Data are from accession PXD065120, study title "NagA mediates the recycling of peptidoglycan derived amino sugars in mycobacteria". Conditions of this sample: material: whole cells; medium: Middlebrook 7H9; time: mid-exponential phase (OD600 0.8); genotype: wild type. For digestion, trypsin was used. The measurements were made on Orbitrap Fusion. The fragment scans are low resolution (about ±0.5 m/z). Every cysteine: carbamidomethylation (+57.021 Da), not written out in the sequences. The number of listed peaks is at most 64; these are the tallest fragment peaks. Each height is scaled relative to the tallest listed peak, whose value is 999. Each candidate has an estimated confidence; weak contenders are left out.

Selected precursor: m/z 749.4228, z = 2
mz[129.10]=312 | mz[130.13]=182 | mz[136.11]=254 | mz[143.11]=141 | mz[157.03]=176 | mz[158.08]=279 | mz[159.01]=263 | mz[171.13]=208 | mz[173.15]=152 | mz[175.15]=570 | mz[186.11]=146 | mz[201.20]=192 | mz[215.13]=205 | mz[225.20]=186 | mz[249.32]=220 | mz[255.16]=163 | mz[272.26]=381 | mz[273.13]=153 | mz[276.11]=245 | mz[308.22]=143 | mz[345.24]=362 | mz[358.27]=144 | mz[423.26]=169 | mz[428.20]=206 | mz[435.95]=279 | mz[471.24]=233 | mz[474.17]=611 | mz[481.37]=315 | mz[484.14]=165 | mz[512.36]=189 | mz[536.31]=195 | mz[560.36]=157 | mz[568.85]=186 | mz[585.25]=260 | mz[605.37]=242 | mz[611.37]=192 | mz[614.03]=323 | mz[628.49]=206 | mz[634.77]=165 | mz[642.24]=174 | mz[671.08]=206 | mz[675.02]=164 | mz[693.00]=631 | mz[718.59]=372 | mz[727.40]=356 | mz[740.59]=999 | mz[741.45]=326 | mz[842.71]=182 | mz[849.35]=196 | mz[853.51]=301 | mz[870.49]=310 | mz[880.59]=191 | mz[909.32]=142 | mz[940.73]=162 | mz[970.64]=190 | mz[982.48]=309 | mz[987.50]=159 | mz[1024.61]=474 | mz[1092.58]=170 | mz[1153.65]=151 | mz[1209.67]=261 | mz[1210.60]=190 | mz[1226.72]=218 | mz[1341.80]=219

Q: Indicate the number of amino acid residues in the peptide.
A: The peptide is 14 residues long.

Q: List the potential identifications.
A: IGTGGLELEVTRPR
Confidence in the match: 0.99
Lower-ranked matches: nothing close

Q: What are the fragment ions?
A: a2+ = 143.11 | y1-NH3+ = 158.08 | b2+ = 171.13 | y1+ = 175.15 | y2-NH3+ or b3-NH3+ = 255.16 | y2+ or b3+ = 272.26 | a5+ = 358.27 | y3+ = 428.20 | y7++ = 435.95 | a6+ = 471.24 | b6-H2O+ = 481.37 | y4-NH3+ = 512.36 | y5-NH3+ = 611.37 | y11++ or b12++ = 614.03 | y5+ = 628.49 | y13++ = 693.00 | precursor-H2O++ = 740.59 | y7-NH3+ or b9-NH3+ = 853.51 | y7+ or b9+ = 870.49 | b12-NH3+ or y11-NH3+ = 1209.67 | y11+ or b12+ = 1226.72

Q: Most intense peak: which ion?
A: The m/z 740.59 peak is precursor-H2O++, meaning the whole peptide after loss of water.